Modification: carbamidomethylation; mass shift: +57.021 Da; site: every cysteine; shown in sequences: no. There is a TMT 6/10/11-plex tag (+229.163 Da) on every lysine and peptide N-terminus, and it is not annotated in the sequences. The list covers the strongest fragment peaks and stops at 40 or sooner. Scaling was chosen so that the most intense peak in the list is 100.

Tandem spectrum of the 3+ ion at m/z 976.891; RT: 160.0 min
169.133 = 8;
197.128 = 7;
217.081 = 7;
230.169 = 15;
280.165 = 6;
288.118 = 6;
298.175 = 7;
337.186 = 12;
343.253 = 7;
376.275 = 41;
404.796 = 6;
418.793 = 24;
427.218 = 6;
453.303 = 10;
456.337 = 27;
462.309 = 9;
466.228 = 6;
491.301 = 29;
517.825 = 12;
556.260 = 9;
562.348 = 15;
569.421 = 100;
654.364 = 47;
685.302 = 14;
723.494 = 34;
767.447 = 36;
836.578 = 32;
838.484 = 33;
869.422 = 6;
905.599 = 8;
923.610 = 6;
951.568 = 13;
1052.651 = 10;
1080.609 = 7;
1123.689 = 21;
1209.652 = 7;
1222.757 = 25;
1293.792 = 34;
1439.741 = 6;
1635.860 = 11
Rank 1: ILIPGISEAVAPVTEEELALYDK (0.99)
Modified residues: only the fixed ones | Bonds covered: 19 of 22 | From protein: Cytosolic non-specific dipeptidase (CNDP2, A0ABI7X4T6) | Protein's organism: Felis catus | Residues whose order the peaks leave open: P4-G5, P12-V13, T14-E15
Fragment ions:
569.421	b3
654.364	y3
376.275	y1
767.447	y4
1293.792	b11
723.494	b5
838.484	y5
836.578	b6
491.301	y2
456.337	b2
1222.757	b10
1123.689	b9
230.169	intact tag
685.302	int. PVTEEE
951.568	y6
1635.860	y12
1052.651	b8
556.260	int. PVTEE
905.599	b7-H2O
169.133	int. PV-CO
1080.609	y7
197.128	int. PV
343.253	b1
217.081	int. SE
1209.652	y8
298.175	int. PVT
288.118	int. SEA
923.610	b7
427.218	int. PVTE
280.165	int. PVT-H2O
1439.741	y10

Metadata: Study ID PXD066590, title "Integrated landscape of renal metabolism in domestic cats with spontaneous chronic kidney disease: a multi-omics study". Organism of origin: Felis catus. Conditions of this sample: material: kidney cortex. The digesting enzyme was trypsin. Data acquired on Orbitrap Fusion Lumos.